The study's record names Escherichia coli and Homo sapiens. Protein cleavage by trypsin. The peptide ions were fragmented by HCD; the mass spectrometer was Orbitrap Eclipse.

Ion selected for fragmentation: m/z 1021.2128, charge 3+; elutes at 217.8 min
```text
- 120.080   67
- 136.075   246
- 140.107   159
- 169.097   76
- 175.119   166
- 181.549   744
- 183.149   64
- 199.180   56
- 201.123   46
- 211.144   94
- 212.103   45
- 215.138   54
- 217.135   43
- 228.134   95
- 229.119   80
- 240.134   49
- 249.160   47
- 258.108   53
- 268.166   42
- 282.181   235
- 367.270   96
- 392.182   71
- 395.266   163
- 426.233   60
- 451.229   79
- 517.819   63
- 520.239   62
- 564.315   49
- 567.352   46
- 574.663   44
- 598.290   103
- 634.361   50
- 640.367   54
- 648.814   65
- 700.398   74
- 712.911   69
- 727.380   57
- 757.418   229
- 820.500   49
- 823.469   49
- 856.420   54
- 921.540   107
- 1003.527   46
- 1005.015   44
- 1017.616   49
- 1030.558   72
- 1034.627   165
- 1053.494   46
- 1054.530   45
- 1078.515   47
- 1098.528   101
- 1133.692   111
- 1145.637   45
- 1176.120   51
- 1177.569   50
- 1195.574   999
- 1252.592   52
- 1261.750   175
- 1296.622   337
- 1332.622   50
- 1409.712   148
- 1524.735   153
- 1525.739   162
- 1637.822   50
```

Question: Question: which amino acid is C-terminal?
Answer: Arginine, R.

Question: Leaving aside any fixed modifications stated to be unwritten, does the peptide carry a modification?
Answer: No reportable modification.

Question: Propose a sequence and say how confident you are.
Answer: APLIPTLNTIVQYLDLTPNQEYLFER (confidence 99%)

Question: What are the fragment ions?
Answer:
* 120.080 = imm(F)
* 136.075 = imm(Y)
* 169.097 = b2
* 175.119 = y1
* 183.149 = PL-CO internal
* 201.123 = LD-CO internal
* 211.144 = PL internal
* 212.103 = PN internal
* 215.138 = TL internal
* 228.134 = LN internal
* 229.119 = LD internal
* 258.108 = QE internal
* 282.181 = b3
* 367.270 = a4
* 392.182 = YLD internal
* 395.266 = b4
* 426.233 = PTLN internal
* 451.229 = y3
* 520.239 = QYLD internal
* 564.315 = y4
* 598.290 = y9²⁺
* 640.367 = PTLNTI internal
* 648.814 = y10²⁺
* 727.380 = y5
* 820.500 = b8
* 856.420 = y6
* 921.540 = b9
* 1034.627 = b10
* 1098.528 = y8
* 1133.692 = b11
* 1177.569 = y9-H2O
* 1195.574 = y9
* 1261.750 = b12
* 1296.622 = y10
* 1409.712 = y11
* 1524.735 = y12
* 1525.739 = y12 13C
* 1637.822 = y13

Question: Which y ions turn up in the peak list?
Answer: y1, y3, y4, y5, y6, y8, y9, y10, y11, y12 and y13.

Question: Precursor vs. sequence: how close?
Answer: By calculation the m/z is 1021.2130, which means an error of -0.2 ppm.

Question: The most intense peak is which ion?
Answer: Peak m/z 1195.574 -> y9: the last 9 residues (PNQEYLFER), charge 1+.